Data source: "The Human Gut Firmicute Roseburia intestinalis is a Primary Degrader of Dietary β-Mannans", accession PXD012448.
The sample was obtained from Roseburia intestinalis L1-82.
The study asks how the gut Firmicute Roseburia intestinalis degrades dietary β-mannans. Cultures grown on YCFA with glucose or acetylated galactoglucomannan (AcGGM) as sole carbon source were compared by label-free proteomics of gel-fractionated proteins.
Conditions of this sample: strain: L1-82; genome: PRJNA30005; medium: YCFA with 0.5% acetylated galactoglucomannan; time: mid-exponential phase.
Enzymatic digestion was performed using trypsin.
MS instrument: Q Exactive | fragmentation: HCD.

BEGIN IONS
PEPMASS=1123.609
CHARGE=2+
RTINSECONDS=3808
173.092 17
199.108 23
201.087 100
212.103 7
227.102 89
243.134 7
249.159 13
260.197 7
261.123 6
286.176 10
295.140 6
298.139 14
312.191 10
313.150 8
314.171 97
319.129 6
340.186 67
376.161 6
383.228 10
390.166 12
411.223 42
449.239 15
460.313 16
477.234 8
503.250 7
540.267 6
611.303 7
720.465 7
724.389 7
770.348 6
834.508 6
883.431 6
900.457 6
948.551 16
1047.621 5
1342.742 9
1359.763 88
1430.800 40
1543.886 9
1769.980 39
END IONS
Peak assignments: 260.197 -> y(2), 460.313 -> y(4), 720.465 -> y(6), 834.508 -> y(7), 948.551 -> y(8), 1047.621 -> y(9), 1359.763 -> y(12), 1430.800 -> y(13), 1543.886 -> y(14), 1769.980 -> y(16), 201.087 -> b(2), 314.171 -> b(3), 477.234 -> b(4), 1342.742 -> y(12)-NH3, 173.092 -> a(2), 286.176 -> a(3), 449.239 -> a(4), 199.108 -> internal PE-CO, 212.103 -> internal PN, 227.102 -> internal PE, 243.134 -> internal EL, 261.123 -> internal YP, 295.140 -> internal PNT-H2O, 313.150 -> internal PNT, 340.186 -> internal PEI, 376.161 -> internal NNF, 390.166 -> internal YPE, 411.223 -> internal PEIA, 503.250 -> internal ELYP
Leading candidate: AELYPEIAPNTVNNFISLIK (confident, 99%)
Modifications: none
Formula: C104H164N24O31
Calculated monoisotopic mass: 2245.1994 Da
Explained intensity: 90%
Protein: Peptidyl-prolyl cis-trans isomerase (ppiB, C7G6M5)
Protein positions: 18-37